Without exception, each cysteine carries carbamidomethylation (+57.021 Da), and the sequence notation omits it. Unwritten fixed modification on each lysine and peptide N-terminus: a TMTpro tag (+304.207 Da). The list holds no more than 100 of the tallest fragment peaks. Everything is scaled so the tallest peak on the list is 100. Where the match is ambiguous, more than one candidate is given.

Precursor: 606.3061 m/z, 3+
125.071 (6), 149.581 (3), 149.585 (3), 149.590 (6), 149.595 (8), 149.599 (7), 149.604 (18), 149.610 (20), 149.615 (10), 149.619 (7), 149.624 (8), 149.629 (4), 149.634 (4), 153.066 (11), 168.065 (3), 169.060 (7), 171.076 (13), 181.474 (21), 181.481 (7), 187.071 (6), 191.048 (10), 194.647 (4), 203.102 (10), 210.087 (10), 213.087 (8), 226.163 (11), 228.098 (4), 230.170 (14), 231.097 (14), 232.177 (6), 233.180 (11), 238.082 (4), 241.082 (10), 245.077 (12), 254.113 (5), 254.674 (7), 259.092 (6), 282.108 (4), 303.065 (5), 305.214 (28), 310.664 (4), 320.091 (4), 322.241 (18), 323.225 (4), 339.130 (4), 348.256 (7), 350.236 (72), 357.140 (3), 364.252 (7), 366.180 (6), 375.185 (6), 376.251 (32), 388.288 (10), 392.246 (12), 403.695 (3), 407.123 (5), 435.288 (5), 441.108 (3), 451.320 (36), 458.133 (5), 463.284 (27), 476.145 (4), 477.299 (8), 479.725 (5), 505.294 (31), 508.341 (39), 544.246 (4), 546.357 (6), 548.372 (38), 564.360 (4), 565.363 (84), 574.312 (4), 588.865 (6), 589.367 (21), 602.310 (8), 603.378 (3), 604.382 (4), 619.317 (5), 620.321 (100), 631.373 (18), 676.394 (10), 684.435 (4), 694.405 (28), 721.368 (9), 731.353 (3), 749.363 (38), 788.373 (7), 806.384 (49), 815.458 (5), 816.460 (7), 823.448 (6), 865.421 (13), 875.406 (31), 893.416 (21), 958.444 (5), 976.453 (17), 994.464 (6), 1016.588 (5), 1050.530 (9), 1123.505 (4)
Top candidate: AEDEGSTEEGGK (0.99)
Formula: C62[13C]14H123N15[15N]4O31 | Monoisotopic mass: 1815.8983 Da | Mass error: -1.0 ppm | Explained intensity: 55% | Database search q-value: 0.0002 | Neutral mass: 1815.896 Da | Stretches of unproven order: none
Annotated peaks: {"internal EG-H2O": 169.060, "internal EG": 187.071, "internal TE-CO": 203.102, "internal TE-H2O": 213.087, "y1++": 226.163, "internal TE": 231.097, "internal EE-H2O": 241.082, "internal ED": 245.077, "y2++": 254.674, "internal EE": 259.092, "cleaved tag": 305.214, "a1+": 348.256, "b1+": 376.251, "y1+": 451.320, "a2+": 477.299, "b2+": 505.294, "y2+": 508.341, "y3+": 565.363, "b3-H2O+": 602.310, "b3+": 620.321, "y4-H2O+": 676.394, "y4+": 694.405, "a4+": 721.368, "b4-H2O+": 731.353, "b4+": 749.363, "b5-H2O+": 788.373, "b5+": 806.384, "y5+": 823.448, "a6+": 865.421, "b6-H2O+": 875.406, "b6+": 893.416, "b7-H2O+": 976.453, "b7+": 994.464, "y8-H2O+": 1050.530, "b8+": 1123.505}

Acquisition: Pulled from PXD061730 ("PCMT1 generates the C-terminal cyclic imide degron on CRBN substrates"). Species in the dataset: Homo sapiens and Mus musculus. Sample conditions: run type: fraction series; material: hippocampus; tmt channels: wild type and Crbn knockout mice (4 each); fraction: 10. Enzyme: trypsin. These are HCD spectra acquired on Orbitrap Eclipse.